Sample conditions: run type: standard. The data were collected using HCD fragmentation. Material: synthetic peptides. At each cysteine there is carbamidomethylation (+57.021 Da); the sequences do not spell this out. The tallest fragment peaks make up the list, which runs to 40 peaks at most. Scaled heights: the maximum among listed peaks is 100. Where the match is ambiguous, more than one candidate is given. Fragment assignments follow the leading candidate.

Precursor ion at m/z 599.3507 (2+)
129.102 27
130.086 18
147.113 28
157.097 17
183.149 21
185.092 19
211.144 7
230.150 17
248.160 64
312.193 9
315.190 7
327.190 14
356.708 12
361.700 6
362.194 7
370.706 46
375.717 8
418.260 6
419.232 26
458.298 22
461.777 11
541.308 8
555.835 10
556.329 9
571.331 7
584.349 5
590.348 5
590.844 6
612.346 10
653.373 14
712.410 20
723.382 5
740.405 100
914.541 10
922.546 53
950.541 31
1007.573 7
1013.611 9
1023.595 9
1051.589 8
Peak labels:
- y1+ +K, 147.11
- y2+ +T, 248.16
- y4+ +PI, 458.30
- y8+, 914.54
- y9+ +V, 1013.61
- y10++ +P, 555.84
- b2+ +SP, 185.09
- b5+ +VTR, 541.31
- b6+ +A, 612.35
- b7+ +Q, 740.41
- b7++, 370.71
- b8++ +P, 419.23
- b9+ +I, 950.54
- b10+ +T, 1051.59
- y1-H2O+, 129.10
- y1-NH3+, 130.09
- y2-H2O+, 230.15
- b7-NH3+, 723.38
- b7-H2O++, 361.70
- b7-NH3++, 362.19
- a2+, 157.10
- a6+, 584.35
- a7+, 712.41
- a9+, 922.55
- a10+, 1023.60
- p-H2O++, 590.35
- internal-PI-CO, 183.15
- internal-PI, 211.14
- internal-PIT, 312.19
- internal-PVTRAQ, 653.37
- p-H2O++ iso1, 590.84
Proposed sequence: SPVTRAQPITK, 99%
Elemental formula: C52H92N16O16
Monoisotopic mass: 1196.6877 Da
Mass error: -0.7 ppm
Intensity explained: 89%
Backbone bonds with an ion: 9 of 10
Order not shown by the fragments: T4-R5